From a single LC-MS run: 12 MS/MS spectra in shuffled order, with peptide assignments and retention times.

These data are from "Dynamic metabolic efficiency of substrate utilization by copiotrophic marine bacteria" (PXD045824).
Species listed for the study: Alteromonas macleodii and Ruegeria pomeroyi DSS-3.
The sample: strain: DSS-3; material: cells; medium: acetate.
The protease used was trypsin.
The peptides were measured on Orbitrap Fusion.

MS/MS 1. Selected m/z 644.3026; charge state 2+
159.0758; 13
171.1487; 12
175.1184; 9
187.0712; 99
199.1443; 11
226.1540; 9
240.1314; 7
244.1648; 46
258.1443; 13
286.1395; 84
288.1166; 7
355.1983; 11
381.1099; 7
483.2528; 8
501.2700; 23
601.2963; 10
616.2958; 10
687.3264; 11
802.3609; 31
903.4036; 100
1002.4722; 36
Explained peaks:
m/z 244.1648: y2 +PK
m/z 501.2700: y4 +EQ
m/z 616.2958: y5 +D
m/z 687.3264: y6 +A
m/z 802.3609: y7 +D
m/z 903.4036: y8 +T
m/z 1002.4722: y9 +V
m/z 187.0712: b2 +GE
m/z 286.1395: b3 +V
m/z 226.1540: y2-H2O
m/z 355.1983: y3-NH3
m/z 483.2528: y4-H2O
m/z 159.0758: a2
m/z 258.1443: a3
m/z 171.1487: VV-CO internal
m/z 199.1443: VV internal
m/z 288.1166: TDA internal
Rank 1: GEVVTDADEQPK (0.90)
RT: 42.3 min

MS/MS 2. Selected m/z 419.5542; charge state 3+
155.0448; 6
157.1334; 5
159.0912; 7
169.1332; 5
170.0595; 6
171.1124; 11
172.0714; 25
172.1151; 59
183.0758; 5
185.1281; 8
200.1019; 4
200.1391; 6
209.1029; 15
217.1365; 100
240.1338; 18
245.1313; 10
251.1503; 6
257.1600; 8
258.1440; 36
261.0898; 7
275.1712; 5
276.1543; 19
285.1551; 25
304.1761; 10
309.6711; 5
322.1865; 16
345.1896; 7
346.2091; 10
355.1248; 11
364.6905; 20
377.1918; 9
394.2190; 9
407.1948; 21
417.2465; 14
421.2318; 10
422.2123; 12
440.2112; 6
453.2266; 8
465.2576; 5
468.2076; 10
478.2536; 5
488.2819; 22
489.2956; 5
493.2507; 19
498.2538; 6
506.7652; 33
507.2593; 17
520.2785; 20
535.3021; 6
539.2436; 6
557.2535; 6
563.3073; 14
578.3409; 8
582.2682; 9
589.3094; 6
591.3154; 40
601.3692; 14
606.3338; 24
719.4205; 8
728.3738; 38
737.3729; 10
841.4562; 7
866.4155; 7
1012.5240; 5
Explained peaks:
m/z 276.1543: y2 +EK
m/z 407.1948: y3 +M
m/z 520.2785: y4 +L
m/z 591.3154: y5 +A
m/z 728.3738: y6 +H
m/z 364.6905: y6^2
m/z 841.4562: y7 +L
m/z 421.2318: y7^2
m/z 478.2536: y8^2 +N
m/z 1012.5240: y9 +G
m/z 506.7652: y9^2
m/z 563.3073: y10^2 +L
m/z 245.1313: b2 +ML
m/z 737.3729: b7
m/z 258.1440: y2-H2O
m/z 498.2538: y9-NH3^2
m/z 217.1365: a2
m/z 157.1334: AL-CO internal
m/z 171.1124: LG internal
m/z 172.0714: GN internal
m/z 185.1281: AL internal
m/z 209.1029: HA internal
m/z 251.1503: LH internal
m/z 261.0898: ME internal
m/z 285.1551: LGN internal
m/z 322.1865: LHA internal
m/z 422.2123: GNLH internal
m/z 453.2266: HALM internal
Rank 1: MLGNLHALMEK (0.99)
Likely also present: EADGLAVLAAAQK (3+), giving y2 275.1712, y3 346.2091, y4 417.2465, y5 488.2819, b6 557.2535, y6 601.3692
RT: 85.6 min

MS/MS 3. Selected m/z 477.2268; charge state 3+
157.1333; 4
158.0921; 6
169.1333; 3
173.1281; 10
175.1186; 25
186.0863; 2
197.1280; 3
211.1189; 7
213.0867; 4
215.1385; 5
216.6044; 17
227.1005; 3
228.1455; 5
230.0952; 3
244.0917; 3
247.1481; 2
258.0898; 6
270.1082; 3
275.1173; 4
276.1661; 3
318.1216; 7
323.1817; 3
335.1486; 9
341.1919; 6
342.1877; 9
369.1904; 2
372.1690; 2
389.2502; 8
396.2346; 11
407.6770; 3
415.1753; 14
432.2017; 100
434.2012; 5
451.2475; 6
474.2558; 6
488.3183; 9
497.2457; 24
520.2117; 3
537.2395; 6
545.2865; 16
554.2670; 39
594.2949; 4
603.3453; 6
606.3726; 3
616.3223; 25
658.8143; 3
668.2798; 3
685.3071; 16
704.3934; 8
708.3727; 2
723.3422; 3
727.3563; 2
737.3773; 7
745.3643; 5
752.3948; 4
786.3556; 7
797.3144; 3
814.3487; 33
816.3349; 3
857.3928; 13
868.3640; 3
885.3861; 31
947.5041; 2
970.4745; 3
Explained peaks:
m/z 175.1186: y1 +R
m/z 335.1486: y2 +C(+57.02)
m/z 432.2017: y3 +P
m/z 216.6044: y3^2
m/z 545.2865: y4 +L
m/z 616.3223: y5 +A
m/z 745.3643: y6 +E
m/z 186.0863: b2 +NA
m/z 342.1877: b3 +R
m/z 554.2670: b5 +PD
m/z 685.3071: b6 +M
m/z 814.3487: b7 +E
m/z 407.6770: b7^2
m/z 885.3861: b8 +A
m/z 318.1216: y2-NH3
m/z 415.1753: y3-NH3
m/z 727.3563: y6-H2O
m/z 211.1189: b4-H2O^2
m/z 537.2395: b5-NH3
m/z 668.2798: b6-NH3
m/z 868.3640: b8-NH3
m/z 158.0921: a2
m/z 786.3556: a7
m/z 857.3928: a8
m/z 213.0867: PD internal
m/z 230.0952: PC(+57.02)-CO internal
m/z 258.0898: PC(+57.02) internal
m/z 369.1904: RPD internal
Rank 1: NARPDMEALPC(+57.02)R (0.99)
Likely also present: ARPGDPETDVLTR (3+), giving b2 228.1455, y2 276.1661, y3 389.2502, y4 488.3183, b5 497.2457, b6 594.2949, y5 603.3453, y6 704.3934, b7 723.3422
RT: 57.3 min

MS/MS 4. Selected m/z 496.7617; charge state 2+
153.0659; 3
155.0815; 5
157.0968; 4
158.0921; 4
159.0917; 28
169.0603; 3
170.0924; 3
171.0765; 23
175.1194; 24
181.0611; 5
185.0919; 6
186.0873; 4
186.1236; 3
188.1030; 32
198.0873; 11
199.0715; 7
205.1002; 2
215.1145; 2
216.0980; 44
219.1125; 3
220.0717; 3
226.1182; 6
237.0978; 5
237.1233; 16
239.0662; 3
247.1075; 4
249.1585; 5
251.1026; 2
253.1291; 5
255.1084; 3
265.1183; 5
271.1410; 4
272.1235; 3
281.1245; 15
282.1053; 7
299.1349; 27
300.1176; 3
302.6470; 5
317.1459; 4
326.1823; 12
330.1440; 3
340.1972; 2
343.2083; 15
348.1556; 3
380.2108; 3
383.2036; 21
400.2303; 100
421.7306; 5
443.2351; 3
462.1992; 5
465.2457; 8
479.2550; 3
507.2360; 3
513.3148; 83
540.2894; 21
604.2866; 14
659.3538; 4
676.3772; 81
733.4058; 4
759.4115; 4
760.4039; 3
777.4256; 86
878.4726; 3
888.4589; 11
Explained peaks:
m/z 175.1194: y1 +R
m/z 343.2083: y3 +PA
m/z 400.2303: y4 +G
m/z 513.3148: y5 +L
m/z 676.3772: y6 +Y
m/z 777.4256: y7 +T
m/z 878.4726: y8 +T
m/z 216.0980: b2 +NT
m/z 317.1459: b3 +T
m/z 158.0921: y1-NH3
m/z 326.1823: y3-NH3
m/z 383.2036: y4-NH3
m/z 659.3538: y6-NH3
m/z 759.4115: y7-H2O
m/z 760.4039: y7-NH3
m/z 380.2108: y7-H2O^2
m/z 198.0873: b2-H2O
m/z 199.0715: b2-NH3
m/z 299.1349: b3-H2O
m/z 300.1176: b3-NH3
m/z 462.1992: b4-H2O
m/z 188.1030: a2
m/z 155.0815: GP internal
m/z 226.1182: GPA internal
m/z 237.1233: TY-CO internal
m/z 247.1075: TY-H2O internal
m/z 265.1183: TY internal
Rank 1: NTTYLGPAR (0.99)
RT: 48.0 min

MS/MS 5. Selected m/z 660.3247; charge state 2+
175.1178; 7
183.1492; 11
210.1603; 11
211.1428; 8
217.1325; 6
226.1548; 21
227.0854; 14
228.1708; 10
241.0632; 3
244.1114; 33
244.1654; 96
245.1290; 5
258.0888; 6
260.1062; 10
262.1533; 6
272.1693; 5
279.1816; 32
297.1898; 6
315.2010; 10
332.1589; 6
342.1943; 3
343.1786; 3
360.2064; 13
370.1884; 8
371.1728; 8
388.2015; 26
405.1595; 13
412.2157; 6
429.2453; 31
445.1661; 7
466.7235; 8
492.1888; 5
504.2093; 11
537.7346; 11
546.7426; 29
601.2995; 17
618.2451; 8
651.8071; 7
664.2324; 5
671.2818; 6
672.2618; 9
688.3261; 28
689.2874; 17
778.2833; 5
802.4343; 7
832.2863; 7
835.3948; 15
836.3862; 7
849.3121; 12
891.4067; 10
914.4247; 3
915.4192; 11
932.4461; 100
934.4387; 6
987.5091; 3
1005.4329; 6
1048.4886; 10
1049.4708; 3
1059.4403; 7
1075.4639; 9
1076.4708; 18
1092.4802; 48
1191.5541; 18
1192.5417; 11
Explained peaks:
m/z 244.1654: y2 +PK
m/z 315.2010: y3 +A
m/z 429.2453: y4 +N
m/z 601.2995: y6 +GD
m/z 688.3261: y7 +S
m/z 835.3948: y8 +F
m/z 932.4461: y9 +P
m/z 466.7235: y9^2
m/z 1092.4802: y10 +C(+57.02)
m/z 546.7426: y10^2
m/z 1191.5541: y11 +V
m/z 228.1708: b2 +KV
m/z 388.2015: b3 +C(+57.02)
m/z 891.4067: b8
m/z 1076.4708: b10 +NA
m/z 226.1548: y2-H2O
m/z 297.1898: y3-H2O
m/z 412.2157: y4-NH3
m/z 915.4192: y9-NH3
m/z 537.7346: y10-H2O^2
m/z 210.1603: b2-H2O
m/z 211.1428: b2-NH3
m/z 370.1884: b3-H2O
m/z 371.1728: b3-NH3
m/z 360.2064: a3
m/z 1048.4886: a10
m/z 651.8071: parent-NH3^2
m/z 217.1325: PF-CO internal
m/z 245.1290: PF internal
m/z 258.0888: C(+57.02)P internal
m/z 260.1062: VC(+57.02) internal
m/z 332.1589: PFS internal
m/z 405.1595: C(+57.02)PF internal
m/z 492.1888: C(+57.02)PFS internal
m/z 504.2093: PFSGD internal
Rank 1: KVC(+57.02)PFSGDNAPK (0.99)
RT: 47.3 min

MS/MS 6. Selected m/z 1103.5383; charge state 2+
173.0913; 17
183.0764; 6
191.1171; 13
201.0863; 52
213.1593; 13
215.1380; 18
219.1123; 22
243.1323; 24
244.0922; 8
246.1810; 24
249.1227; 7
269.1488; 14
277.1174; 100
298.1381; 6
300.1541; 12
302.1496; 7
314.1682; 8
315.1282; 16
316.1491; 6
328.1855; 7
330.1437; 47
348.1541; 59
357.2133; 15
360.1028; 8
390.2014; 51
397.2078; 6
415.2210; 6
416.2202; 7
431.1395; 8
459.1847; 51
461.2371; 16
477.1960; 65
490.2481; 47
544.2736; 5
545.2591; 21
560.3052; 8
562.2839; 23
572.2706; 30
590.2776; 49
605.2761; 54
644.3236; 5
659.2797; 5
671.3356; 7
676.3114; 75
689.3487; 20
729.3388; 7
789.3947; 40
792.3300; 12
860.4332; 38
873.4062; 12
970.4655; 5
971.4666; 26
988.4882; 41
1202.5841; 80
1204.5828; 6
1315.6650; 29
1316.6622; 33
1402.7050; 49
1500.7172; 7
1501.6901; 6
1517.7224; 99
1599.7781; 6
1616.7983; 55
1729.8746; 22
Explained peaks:
m/z 246.1810: y2 +VK
m/z 490.2481: y4 +DE
m/z 605.2761: y5 +D
m/z 676.3114: y6 +A
m/z 789.3947: y7 +L
m/z 860.4332: y8 +A
m/z 988.4882: y9 +Q
m/z 1202.5841: y11 +VD
m/z 1315.6650: y12 +L
m/z 1402.7050: y13 +S
m/z 1517.7224: y14 +D
m/z 1616.7983: y15 +V
m/z 1729.8746: y16 +L
m/z 201.0863: b2 +EA
m/z 348.1541: b3 +F
m/z 477.1960: b4 +E
m/z 590.2776: b5 +L
m/z 689.3487: b6 +V
m/z 357.2133: y3-H2O
m/z 659.2797: y6-NH3
m/z 971.4666: y9-NH3
m/z 1500.7172: y14-NH3
m/z 1599.7781: y15-NH3
m/z 183.0764: b2-H2O
m/z 330.1437: b3-H2O
m/z 459.1847: b4-H2O
m/z 572.2706: b5-H2O
m/z 671.3356: b6-H2O
m/z 173.0913: a2
m/z 562.2839: a5
m/z 191.1171: AF-CO internal
m/z 213.1593: LV internal
m/z 215.1380: EL-CO internal
m/z 219.1123: AF internal
m/z 243.1323: EL internal
m/z 244.0922: DQ internal
m/z 249.1227: FE-CO internal
m/z 277.1174: FE internal
m/z 298.1381: DSL-H2O internal
m/z 300.1541: LAD internal
m/z 315.1282: DQA internal
m/z 316.1491: DSL internal
m/z 328.1855: LVD internal
m/z 360.1028: DDE internal
m/z 390.2014: FEL internal
m/z 431.1395: ADDE internal
m/z 461.2371: AFEL internal
m/z 1316.6622: y12+i
Rank 1: EAFELVDSLVDQALADDEVK (0.99)
RT: 141.5 min

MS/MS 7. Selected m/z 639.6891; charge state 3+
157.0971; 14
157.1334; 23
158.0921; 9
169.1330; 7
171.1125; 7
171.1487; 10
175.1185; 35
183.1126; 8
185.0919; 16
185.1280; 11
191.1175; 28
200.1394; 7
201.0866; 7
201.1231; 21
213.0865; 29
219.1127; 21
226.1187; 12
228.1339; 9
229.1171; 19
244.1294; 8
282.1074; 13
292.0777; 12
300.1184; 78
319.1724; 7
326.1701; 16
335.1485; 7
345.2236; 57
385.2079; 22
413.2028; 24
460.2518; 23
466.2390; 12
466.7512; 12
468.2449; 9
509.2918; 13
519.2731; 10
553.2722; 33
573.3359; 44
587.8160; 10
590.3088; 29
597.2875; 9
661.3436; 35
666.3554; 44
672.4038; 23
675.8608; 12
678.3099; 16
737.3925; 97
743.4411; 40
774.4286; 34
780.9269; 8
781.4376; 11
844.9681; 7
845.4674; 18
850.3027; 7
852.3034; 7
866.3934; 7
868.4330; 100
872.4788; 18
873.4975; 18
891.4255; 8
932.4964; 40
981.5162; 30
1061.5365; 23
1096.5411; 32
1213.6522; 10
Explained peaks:
m/z 175.1185: y1 +R
m/z 345.2236: y3 +GL
m/z 460.2518: y4 +D
m/z 573.3359: y5 +L
m/z 672.4038: y6 +V
m/z 743.4411: y7 +A
m/z 872.4788: y8 +E
m/z 1213.6522: y12
m/z 675.8608: y13^2 +H
m/z 780.9269: y15^2 +PL
m/z 844.9681: y16^2 +K
m/z 229.1171: b2 +ID
m/z 932.4964: b9
m/z 466.7512: b9^2
m/z 587.8160: b11^2 +LE
m/z 158.0921: y1-NH3
m/z 201.1231: a2
m/z 385.2079: VLDG internal
Rank 1: IDKPLHGGNLEAVLDGLR (0.99)
RT: 104.4 min

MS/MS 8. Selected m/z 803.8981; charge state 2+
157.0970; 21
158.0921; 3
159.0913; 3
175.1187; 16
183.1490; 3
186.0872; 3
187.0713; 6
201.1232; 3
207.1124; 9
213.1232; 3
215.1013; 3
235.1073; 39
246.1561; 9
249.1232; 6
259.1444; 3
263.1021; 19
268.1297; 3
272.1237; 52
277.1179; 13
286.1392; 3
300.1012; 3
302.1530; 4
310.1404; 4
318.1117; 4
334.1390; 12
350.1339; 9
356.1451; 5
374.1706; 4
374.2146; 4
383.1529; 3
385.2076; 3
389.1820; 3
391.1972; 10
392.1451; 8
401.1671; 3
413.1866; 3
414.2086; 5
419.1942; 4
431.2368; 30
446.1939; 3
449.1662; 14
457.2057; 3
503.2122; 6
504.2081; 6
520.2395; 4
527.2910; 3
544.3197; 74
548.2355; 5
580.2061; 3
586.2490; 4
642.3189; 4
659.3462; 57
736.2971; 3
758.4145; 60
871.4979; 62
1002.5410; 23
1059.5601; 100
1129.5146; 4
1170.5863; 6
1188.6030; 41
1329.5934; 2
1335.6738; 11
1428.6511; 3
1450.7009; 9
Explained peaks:
m/z 175.1187: y1 +R
m/z 246.1561: y2 +A
m/z 374.2146: y3 +Q
m/z 431.2368: y4 +G
m/z 544.3197: y5 +L
m/z 659.3462: y6 +D
m/z 758.4145: y7 +V
m/z 871.4979: y8 +L
m/z 1002.5410: y9 +M
m/z 1059.5601: y10 +G
m/z 1188.6030: y11 +E
m/z 1335.6738: y12 +F
m/z 1450.7009: y13 +D
m/z 157.0970: b2 +GV
m/z 272.1237: b3 +D
m/z 419.1942: b4 +F
m/z 548.2355: b5 +E
m/z 736.2971: b7 +GM
m/z 158.0921: y1-NH3
m/z 414.2086: y4-NH3
m/z 527.2910: y5-NH3
m/z 642.3189: y6-NH3
m/z 1170.5863: y11-H2O
m/z 391.1972: a4
m/z 520.2395: a5
m/z 186.0872: GQ internal
m/z 187.0713: EG internal
m/z 215.1013: VD internal
m/z 235.1073: DF-CO internal
m/z 249.1232: FE-CO internal
m/z 263.1021: DF internal
m/z 277.1179: FE internal
m/z 286.1392: DLG internal
m/z 300.1012: EGM-H2O internal
m/z 302.1530: GML internal
m/z 318.1117: EGM internal
m/z 334.1390: FEG internal
m/z 385.2076: VDLG internal
m/z 392.1451: DFE internal
m/z 449.1662: DFEG internal
Rank 1: GVDFEGMLVDLGQAR (0.99)
RT: 127.2 min

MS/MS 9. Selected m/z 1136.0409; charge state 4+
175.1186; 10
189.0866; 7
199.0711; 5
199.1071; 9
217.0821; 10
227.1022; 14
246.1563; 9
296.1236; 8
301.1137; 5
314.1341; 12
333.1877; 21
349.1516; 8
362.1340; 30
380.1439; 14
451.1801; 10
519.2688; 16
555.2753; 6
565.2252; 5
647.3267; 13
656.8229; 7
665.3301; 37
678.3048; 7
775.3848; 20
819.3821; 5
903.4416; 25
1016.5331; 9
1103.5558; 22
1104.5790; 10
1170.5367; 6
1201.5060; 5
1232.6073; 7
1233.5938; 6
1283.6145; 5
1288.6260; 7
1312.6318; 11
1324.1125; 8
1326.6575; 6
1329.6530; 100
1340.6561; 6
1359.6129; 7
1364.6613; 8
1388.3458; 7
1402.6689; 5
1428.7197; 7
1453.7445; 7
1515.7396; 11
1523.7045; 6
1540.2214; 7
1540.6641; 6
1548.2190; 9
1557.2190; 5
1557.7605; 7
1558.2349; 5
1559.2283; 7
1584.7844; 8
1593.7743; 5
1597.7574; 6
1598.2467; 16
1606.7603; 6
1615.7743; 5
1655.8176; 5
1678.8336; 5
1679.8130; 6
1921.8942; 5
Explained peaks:
m/z 175.1186: y1 +R
m/z 246.1563: y2 +A
m/z 333.1877: y3 +S
m/z 519.2688: y4 +W
m/z 647.3267: y5 +Q
m/z 775.3848: y6 +Q
m/z 903.4416: y7 +Q
m/z 1016.5331: y8 +L
m/z 1103.5558: y9 +S
m/z 1232.6073: y10 +E
m/z 1329.6530: y11 +P
m/z 665.3301: y11^2
m/z 1428.7197: y12 +V
m/z 1515.7396: y13 +S
m/z 1678.8336: y14 +Y
m/z 1921.8942: y16 +NE
m/z 1324.1125: y22^2
m/z 1288.6260: y34^3
m/z 217.0821: b2 +DT
m/z 380.1439: b3 +Y
m/z 451.1801: b4 +A
m/z 565.2252: b5 +N
m/z 678.3048: b6 +L
m/z 1312.6318: b12
m/z 656.8229: b12^2
m/z 1557.2190: b28^2
m/z 1606.7603: b29^2 +V
m/z 199.0711: b2-H2O
m/z 362.1340: b3-H2O
m/z 1593.7743: b15-NH3
m/z 1233.5938: b23-NH3^2
m/z 1548.2190: b28-H2O^2
m/z 1597.7574: b29-H2O^2
m/z 1598.2467: b29-NH3^2
m/z 189.0866: a2
m/z 199.1071: PE-CO internal
m/z 227.1022: PE internal
m/z 296.1236: PES-H2O internal
m/z 314.1341: PES internal
m/z 349.1516: YAN internal
m/z 555.2753: PESLQ internal
Rank 1: DTYANLNNGVLHLANQGVTINEMHNEYSVPESLQQQWSAR (0.99)
RT: 120.1 min

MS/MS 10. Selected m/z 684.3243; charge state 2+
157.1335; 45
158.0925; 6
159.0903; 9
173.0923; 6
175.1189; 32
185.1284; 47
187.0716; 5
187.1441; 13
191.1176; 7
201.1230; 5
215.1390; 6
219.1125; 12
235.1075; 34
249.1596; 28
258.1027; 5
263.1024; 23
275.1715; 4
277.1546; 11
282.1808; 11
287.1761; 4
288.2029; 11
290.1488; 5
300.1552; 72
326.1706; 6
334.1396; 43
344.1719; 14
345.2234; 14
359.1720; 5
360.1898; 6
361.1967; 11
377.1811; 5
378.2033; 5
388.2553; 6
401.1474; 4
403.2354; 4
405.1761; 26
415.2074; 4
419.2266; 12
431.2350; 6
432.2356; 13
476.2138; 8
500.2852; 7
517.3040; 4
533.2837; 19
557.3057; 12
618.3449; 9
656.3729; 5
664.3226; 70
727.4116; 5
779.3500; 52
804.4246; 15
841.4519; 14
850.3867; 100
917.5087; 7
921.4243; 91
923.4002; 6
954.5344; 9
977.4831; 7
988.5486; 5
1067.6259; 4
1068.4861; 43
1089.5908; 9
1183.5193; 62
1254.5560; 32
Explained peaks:
m/z 175.1189: y1 +R
m/z 361.1967: y2 +W
m/z 432.2356: y3 +A
m/z 533.2837: y4 +T
m/z 664.3226: y5 +M
m/z 779.3500: y6 +D
m/z 850.3867: y7 +A
m/z 921.4243: y8 +A
m/z 1068.4861: y9 +F
m/z 1183.5193: y10 +D
m/z 1254.5560: y11 +A
m/z 185.1284: b2 +IA
m/z 300.1552: b3 +D
m/z 158.0925: y1-NH3
m/z 344.1719: y2-NH3
m/z 415.2074: y3-NH3
m/z 157.1335: a2
m/z 173.0923: TA internal
m/z 187.0716: AD internal
m/z 191.1176: FA-CO internal
m/z 219.1125: FA internal
m/z 235.1075: DF-CO internal
m/z 263.1024: DF internal
m/z 290.1488: FAA internal
m/z 334.1396: ADF internal
m/z 359.1720: TAW internal
m/z 405.1761: ADFA internal
m/z 159.0903: W immonium
Rank 1: IADFAADMTAWR (0.99)
RT: 109.7 min

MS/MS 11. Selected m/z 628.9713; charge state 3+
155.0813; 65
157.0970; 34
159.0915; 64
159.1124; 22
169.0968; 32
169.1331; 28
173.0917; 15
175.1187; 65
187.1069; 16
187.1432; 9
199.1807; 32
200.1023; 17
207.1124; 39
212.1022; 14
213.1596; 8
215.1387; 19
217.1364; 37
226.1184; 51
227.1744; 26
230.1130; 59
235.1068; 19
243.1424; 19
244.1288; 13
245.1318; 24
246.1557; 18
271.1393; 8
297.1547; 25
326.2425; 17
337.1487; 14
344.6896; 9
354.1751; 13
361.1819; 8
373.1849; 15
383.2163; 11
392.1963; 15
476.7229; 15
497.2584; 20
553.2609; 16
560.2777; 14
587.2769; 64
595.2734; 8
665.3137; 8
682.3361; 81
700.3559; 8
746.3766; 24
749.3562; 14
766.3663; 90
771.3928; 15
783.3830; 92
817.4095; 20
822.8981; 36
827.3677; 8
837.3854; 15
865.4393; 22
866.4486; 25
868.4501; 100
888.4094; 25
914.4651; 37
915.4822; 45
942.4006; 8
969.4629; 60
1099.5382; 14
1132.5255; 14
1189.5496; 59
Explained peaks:
m/z 175.1187: y1 +R
m/z 246.1557: y2 +A
m/z 383.2163: y3 +H
m/z 497.2584: y4 +N
m/z 682.3361: y6 +GQ
m/z 783.3830: y7 +T
m/z 392.1963: y7^2
m/z 969.4629: y8 +W
m/z 1132.5255: y9 +Y
m/z 1189.5496: y10 +G
m/z 595.2734: y10^2
m/z 766.3663: y14^2
m/z 155.0813: b2 +GP
m/z 226.1184: b3 +A
m/z 354.1751: b4 +Q
m/z 665.3137: y6-NH3
m/z 476.7229: y8-NH3^2
m/z 337.1487: b4-NH3
m/z 169.0968: PA internal
m/z 187.1432: TL-CO internal
m/z 200.1023: AQ internal
m/z 212.1022: AGT-H2O internal
m/z 215.1387: TL internal
m/z 230.1130: AGT internal
m/z 271.1393: AQA internal
m/z 297.1547: PAQ internal
m/z 159.0915: W immonium
Rank 1: GPAQAGTLGYWTGQNHAR (0.99)
Likely also present: LIVIQGDTEPASVEQQR (3+), giving b2 227.1744, b3 326.2425, y4 560.2777, y6 746.3766, y7 817.4095, y8 914.4651
RT: 77.0 min

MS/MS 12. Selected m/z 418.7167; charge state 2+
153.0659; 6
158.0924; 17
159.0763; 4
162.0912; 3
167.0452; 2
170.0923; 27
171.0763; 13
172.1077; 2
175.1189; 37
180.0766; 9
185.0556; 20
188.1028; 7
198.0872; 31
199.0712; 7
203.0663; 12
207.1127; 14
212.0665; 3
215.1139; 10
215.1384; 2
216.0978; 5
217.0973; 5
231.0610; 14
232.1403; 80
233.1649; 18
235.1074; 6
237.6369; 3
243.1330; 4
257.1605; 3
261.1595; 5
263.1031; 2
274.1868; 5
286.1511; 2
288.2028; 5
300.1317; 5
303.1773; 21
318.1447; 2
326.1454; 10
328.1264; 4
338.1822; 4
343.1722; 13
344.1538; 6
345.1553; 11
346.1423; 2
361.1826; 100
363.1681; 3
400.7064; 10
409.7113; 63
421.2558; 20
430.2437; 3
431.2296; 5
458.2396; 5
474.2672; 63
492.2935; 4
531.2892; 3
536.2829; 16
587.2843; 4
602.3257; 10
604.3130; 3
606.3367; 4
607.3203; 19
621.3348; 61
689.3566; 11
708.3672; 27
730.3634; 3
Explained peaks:
m/z 175.1189: y1 +R
m/z 232.1403: y2 +G
m/z 361.1826: y3 +E
m/z 474.2672: y4 +I
m/z 237.6369: y4^2
m/z 621.3348: y5 +F
m/z 708.3672: y6 +S
m/z 216.0978: b2 +QS
m/z 363.1681: b3 +F
m/z 158.0924: y1-NH3
m/z 215.1139: y2-NH3
m/z 343.1722: y3-H2O
m/z 344.1538: y3-NH3
m/z 604.3130: y5-NH3
m/z 198.0872: b2-H2O
m/z 199.0712: b2-NH3
m/z 345.1553: b3-H2O
m/z 346.1423: b3-NH3
m/z 458.2396: b4-H2O
m/z 587.2843: b5-H2O
m/z 188.1028: a2
m/z 409.7113: parent-H2O^2
m/z 207.1127: SF-CO internal
m/z 215.1384: IE-CO internal
m/z 217.0973: SF-H2O internal
m/z 233.1649: FI-CO internal
m/z 235.1074: SF internal
m/z 243.1330: IE internal
m/z 261.1595: FI internal
Rank 1: QSFIEGR (0.99)
RT: 50.2 min